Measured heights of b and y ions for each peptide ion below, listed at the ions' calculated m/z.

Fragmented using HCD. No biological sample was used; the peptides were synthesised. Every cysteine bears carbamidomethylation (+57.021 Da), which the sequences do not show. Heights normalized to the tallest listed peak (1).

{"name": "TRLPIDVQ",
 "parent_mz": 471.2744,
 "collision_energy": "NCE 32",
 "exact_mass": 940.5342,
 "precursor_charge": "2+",
 "msms": [[147.076, 0.38, "y1"], [234.650, 0.02, "b4^2+"], [246.145, 0.06, "y2"], [258.156, 0.04, "b2"], [348.706, 0.02, "b6^2+"], [371.240, 0.07, "b3"], [581.377, 0.07, "b5"], [696.404, 1.00, "b6"], [795.472, 0.15, "b7"]]}

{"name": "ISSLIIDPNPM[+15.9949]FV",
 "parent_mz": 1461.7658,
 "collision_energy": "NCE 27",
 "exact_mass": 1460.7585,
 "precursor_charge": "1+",
 "msms": [[288.155, 0.02, "b3"], [401.239, 0.15, "b4"], [412.190, 0.02, "y3"], [509.243, 1.00, "y4"], [514.324, 0.16, "b5"], [623.286, 0.07, "y5"], [627.408, 0.05, "b6"], [720.339, 0.83, "y6"], [742.435, 0.10, "b7"], [835.365, 0.26, "y7"], [839.487, 0.01, "b8"], [948.450, 0.05, "y8"], [953.530, 0.12, "b9"], [1061.534, 0.02, "y9"], [1197.618, 0.02, "b11"], [1344.687, 0.02, "b12"]]}

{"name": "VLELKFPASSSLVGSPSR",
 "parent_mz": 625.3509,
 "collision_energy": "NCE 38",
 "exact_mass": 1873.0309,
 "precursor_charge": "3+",
 "msms": [[175.119, 0.11, "y1"], [213.160, 0.26, "b2"], [342.202, 0.07, "b3"], [359.204, 0.10, "y3"], [446.236, 0.13, "y4"], [455.286, 0.06, "b4"], [503.257, 1.00, "y5"], [583.381, 0.02, "b5"], [602.326, 0.71, "y6"], [715.410, 0.12, "y7"], [730.450, 0.13, "b6"], [802.442, 0.08, "y8"], [889.474, 0.04, "y9"], [898.540, 0.04, "b8"], [976.506, 0.06, "y10"], [985.572, 0.02, "b9"], [1047.543, 0.02, "y11"], [1144.596, 0.15, "y12"], [1159.636, 0.02, "b11"], [1291.664, 0.04, "y13"]]}

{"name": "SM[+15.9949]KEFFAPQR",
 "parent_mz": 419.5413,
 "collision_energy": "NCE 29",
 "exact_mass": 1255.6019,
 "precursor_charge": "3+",
 "msms": [[175.119, 0.18, "y1"], [200.619, 0.27, "y3^2+"], [235.075, 0.05, "b2"], [236.137, 0.02, "y4^2+"], [303.178, 0.11, "y2"], [320.144, 0.01, "b5^2+"], [363.170, 0.02, "b3"], [383.206, 0.09, "y6^2+"], [400.230, 1.00, "y3"], [471.267, 0.32, "y4"], [492.212, 0.05, "b4"], [511.775, 0.02, "y8^2+"], [618.336, 0.08, "y5"], [639.281, 0.10, "b5"], [765.404, 0.02, "y6"], [786.349, 0.04, "b6"], [894.447, 0.01, "y7"]]}

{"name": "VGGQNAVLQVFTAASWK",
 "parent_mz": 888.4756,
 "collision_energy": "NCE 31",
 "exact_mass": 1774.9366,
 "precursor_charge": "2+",
 "msms": [[147.113, 0.07, "y1"], [157.097, 0.08, "b2"], [214.119, 0.04, "b3"], [333.192, 0.20, "y2"], [342.177, 0.21, "b4"], [420.224, 0.35, "y3"], [456.220, 0.05, "b5"], [491.261, 0.33, "y4"], [527.257, 0.29, "b6"], [562.298, 0.27, "y5"], [626.326, 0.16, "b7"], [663.346, 0.23, "y6"], [739.410, 0.12, "b8"], [810.414, 0.55, "y7"], [867.468, 0.05, "b9"], [909.483, 0.41, "y8"], [1037.542, 0.52, "y9"], [1150.625, 1.00, "y10"], [1249.694, 0.44, "y11"], [1320.731, 0.16, "y12"], [1434.774, 0.18, "y13"]]}

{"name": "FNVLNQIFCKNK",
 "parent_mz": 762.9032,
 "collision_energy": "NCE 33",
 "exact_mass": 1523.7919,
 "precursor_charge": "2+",
 "msms": [[147.113, 0.04, "y1"], [261.156, 0.13, "y2"], [262.119, 1.00, "b2"], [361.187, 0.38, "b3"], [389.251, 0.08, "y3"], [474.271, 0.03, "b4"], [526.271, 0.05, "y8^2+"], [549.281, 0.16, "y4"], [582.813, 0.06, "y9^2+"], [588.314, 0.03, "b5"], [632.348, 0.07, "y10^2+"], [689.369, 0.05, "y11^2+"], [696.350, 0.24, "y5"], [716.373, 0.04, "b6"], [809.434, 0.12, "y6"], [829.457, 0.02, "b7"], [937.492, 0.07, "y7"], [1051.535, 0.28, "y8"], [1164.619, 0.23, "y9"], [1263.688, 0.06, "y10"]]}

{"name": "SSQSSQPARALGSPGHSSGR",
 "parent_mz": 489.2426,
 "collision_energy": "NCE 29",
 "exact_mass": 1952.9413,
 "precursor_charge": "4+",
 "msms": [[175.071, 0.28, "b2"], [175.119, 0.02, "y1"], [272.135, 0.14, "y5^2+"], [300.646, 0.03, "y6^2+"], [303.130, 0.09, "b3"], [319.172, 0.05, "y3"], [349.172, 0.39, "y7^2+"], [390.162, 0.04, "b4"], [392.688, 0.06, "y8^2+"], [406.204, 0.29, "y4"], [418.222, 0.05, "y13^3+"], [421.199, 0.07, "y9^2+"], [450.573, 0.65, "y14^3+"], [477.741, 0.02, "y10^2+"], [493.259, 0.02, "y15^3+"], [516.922, 0.05, "b16^3+"], [522.269, 0.23, "y16^3+"], [543.263, 0.08, "y5"], [545.933, 0.10, "b17^3+"], [551.280, 0.90, "y17^3+"], [593.966, 0.09, "y18^3+"], [600.285, 0.10, "y6"], [626.829, 0.02, "y13^2+"], [629.313, 0.03, "b13^2+"], [675.355, 1.00, "y14^2+"], [697.338, 0.17, "y7"], [739.385, 0.10, "y15^2+"], [782.901, 0.11, "y16^2+"], [826.417, 0.09, "y17^2+"], [841.391, 0.07, "y9"]]}

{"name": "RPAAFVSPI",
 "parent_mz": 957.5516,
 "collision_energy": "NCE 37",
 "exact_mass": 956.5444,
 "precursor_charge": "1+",
 "msms": [[229.155, 1.00, "y2"], [254.161, 0.43, "b2"], [316.187, 0.40, "y3"], [325.198, 0.22, "b3"], [396.235, 0.26, "b4"], [543.304, 0.51, "b5"], [642.372, 0.25, "b6"], [729.404, 0.47, "b7"], [826.457, 0.72, "b8"]]}

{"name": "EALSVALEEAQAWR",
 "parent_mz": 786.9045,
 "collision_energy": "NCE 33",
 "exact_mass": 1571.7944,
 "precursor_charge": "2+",
 "msms": [[175.119, 0.19, "y1"], [201.087, 0.41, "b2"], [314.171, 0.13, "b3"], [361.198, 0.13, "y2"], [401.203, 0.08, "b4"], [432.235, 0.15, "y3"], [500.271, 0.04, "b5"], [560.294, 0.12, "y4"], [571.309, 0.05, "b6"], [631.331, 0.27, "y5"], [760.374, 0.32, "y6"], [889.416, 0.51, "y7"], [1002.500, 0.55, "y8"], [1073.537, 1.00, "y9"], [1172.606, 0.23, "y10"], [1259.638, 0.30, "y11"], [1372.722, 0.03, "y12"]]}

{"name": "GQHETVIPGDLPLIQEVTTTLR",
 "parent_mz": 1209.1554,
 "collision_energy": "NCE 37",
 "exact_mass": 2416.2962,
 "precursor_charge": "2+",
 "msms": [[175.119, 0.12, "y1"], [323.146, 0.33, "b3"], [452.189, 0.32, "b4"], [553.237, 0.34, "b5"], [591.346, 0.06, "y5"], [652.305, 0.43, "b6"], [690.414, 0.09, "y6"], [765.389, 0.18, "b7"], [819.457, 0.03, "y7"], [947.516, 0.10, "y8"], [1270.737, 0.21, "y11"], [1383.821, 0.36, "y12"], [1555.869, 0.06, "y14"], [1652.922, 1.00, "y15"], [1766.006, 0.17, "y16"], [1865.074, 0.05, "y17"], [1966.122, 0.04, "y18"]]}

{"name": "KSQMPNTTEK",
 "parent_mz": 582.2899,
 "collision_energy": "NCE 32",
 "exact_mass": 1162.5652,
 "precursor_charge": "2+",
 "msms": [[147.113, 0.46, "y1"], [276.155, 0.14, "y2"], [377.203, 0.14, "y3"], [475.233, 0.17, "b4"], [689.346, 1.00, "y6"], [820.387, 0.35, "y7"], [888.424, 0.13, "b8"], [948.445, 0.17, "y8"], [1017.467, 0.22, "b9"], [1035.478, 0.81, "y9"]]}

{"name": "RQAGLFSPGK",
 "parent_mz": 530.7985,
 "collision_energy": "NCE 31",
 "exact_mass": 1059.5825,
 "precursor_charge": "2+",
 "msms": [[147.113, 0.15, "y1"], [204.134, 0.23, "y2"], [301.187, 0.93, "y3"], [356.204, 0.02, "b3"], [380.709, 0.04, "b7^2+"], [388.219, 0.18, "y4"], [413.226, 0.03, "b4"], [526.310, 0.16, "b5"], [535.287, 0.03, "y5"], [673.378, 0.30, "b6"], [760.410, 1.00, "b7"], [776.430, 0.02, "y8"], [914.484, 0.19, "b9"]]}